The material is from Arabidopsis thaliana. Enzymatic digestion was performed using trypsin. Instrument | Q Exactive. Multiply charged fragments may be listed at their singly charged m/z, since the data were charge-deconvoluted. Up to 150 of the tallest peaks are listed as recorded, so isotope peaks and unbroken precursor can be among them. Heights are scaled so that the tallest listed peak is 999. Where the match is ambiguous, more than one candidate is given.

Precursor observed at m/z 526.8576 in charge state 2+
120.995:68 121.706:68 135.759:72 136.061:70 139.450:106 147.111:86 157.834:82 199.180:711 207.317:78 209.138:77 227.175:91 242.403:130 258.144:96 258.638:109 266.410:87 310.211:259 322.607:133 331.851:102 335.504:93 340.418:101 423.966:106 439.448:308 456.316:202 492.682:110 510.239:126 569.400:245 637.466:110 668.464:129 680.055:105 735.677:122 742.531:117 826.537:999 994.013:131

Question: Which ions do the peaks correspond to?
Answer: 147.111 y1; 456.316 y4; 569.400 y5; 668.464 y6; 826.537 y8; 227.175 b2; 199.180 a2; 258.144 internal SAV; 310.211 internal VLP

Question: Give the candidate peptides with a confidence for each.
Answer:
* LLSAVLPVIK 0.99

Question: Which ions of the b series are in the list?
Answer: b2.

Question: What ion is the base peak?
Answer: The peak at m/z 826.537 belongs to y8, i.e. the last 8 residues (SAVLPVIK), charge 1+.